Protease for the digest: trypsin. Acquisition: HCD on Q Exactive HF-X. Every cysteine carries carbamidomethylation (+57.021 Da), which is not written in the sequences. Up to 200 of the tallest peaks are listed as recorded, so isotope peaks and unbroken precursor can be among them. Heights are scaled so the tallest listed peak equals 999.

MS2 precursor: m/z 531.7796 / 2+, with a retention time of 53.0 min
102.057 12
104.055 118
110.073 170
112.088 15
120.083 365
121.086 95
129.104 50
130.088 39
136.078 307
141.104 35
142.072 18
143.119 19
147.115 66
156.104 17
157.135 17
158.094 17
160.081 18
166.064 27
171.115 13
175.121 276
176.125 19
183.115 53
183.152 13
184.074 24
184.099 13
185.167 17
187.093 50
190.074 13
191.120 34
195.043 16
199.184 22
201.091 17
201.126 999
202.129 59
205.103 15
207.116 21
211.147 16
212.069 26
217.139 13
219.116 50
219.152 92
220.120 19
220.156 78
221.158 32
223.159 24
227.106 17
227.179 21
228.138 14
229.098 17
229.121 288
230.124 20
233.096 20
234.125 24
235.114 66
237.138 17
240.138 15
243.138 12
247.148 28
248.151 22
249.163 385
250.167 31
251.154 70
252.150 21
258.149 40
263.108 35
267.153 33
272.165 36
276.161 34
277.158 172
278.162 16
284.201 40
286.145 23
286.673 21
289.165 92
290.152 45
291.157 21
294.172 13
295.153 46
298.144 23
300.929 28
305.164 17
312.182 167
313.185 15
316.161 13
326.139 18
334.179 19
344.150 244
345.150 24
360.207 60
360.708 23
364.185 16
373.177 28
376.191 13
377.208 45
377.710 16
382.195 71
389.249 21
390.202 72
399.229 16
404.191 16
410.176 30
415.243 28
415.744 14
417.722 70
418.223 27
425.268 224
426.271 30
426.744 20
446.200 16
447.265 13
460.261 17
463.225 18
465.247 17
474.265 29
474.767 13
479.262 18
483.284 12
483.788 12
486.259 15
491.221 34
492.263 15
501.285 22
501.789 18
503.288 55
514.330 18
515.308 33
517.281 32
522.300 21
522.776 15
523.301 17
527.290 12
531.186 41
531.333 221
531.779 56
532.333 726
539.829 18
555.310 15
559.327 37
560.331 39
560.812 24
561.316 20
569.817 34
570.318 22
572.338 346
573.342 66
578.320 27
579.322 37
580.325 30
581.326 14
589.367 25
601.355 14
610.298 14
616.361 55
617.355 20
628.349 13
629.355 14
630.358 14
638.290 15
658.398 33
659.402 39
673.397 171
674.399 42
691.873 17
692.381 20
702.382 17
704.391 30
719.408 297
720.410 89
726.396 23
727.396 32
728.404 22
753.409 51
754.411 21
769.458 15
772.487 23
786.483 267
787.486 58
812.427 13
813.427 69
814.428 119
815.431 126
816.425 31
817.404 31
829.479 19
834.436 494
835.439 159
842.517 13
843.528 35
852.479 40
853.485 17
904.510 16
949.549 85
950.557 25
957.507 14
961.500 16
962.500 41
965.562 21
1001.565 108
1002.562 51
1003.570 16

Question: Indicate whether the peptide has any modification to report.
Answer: No, there is none to report.

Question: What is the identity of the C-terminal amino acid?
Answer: Arginine (R)

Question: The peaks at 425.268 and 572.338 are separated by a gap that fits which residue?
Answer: The spacing of 147.070 matches phenylalanine (F), whose residue mass is 147.068.

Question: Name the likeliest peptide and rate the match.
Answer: {"DLDFFIHR": "very high"}

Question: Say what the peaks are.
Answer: [(175.121, "y1"), (312.182, "y2"), (425.268, "y3"), (572.338, "y4"), (286.673, "y4^2+"), (719.408, "y5"), (360.207, "y5^2+"), (834.436, "y6"), (417.722, "y6^2+"), (474.265, "y7^2+"), (229.121, "b2"), (344.150, "b3"), (491.221, "b4"), (638.290, "b5"), (158.094, "y1-NH3"), (294.172, "y2-H2O"), (295.153, "y2-NH3"), (555.310, "y4-NH3"), (702.382, "y5-NH3"), (817.404, "y6-NH3"), (326.139, "b3-H2O"), (201.126, "a2"), (463.225, "a4"), (610.298, "a5"), (522.776, "precursor-H2O^2+"), (531.779, "precursor^2+"), (223.159, "IH-CO internal"), (251.154, "IH internal"), (263.108, "DF internal"), (376.191, "LDF internal"), (410.176, "DFF internal"), (110.073, "Imm-H"), (112.088, "Imm-R-NH3"), (120.083, "Imm-F"), (121.086, "Imm-F isotope"), (176.125, "y1 isotope"), (202.129, "a2 isotope"), (230.124, "b2 isotope"), (313.185, "y2 isotope"), (345.150, "b3 isotope"), (360.708, "y5^2+ isotope"), (418.223, "y6^2+ isotope"), (426.271, "y3 isotope"), (474.767, "y7^2+ isotope"), (573.342, "y4 isotope"), (720.410, "y5 isotope"), (835.439, "y6 isotope")]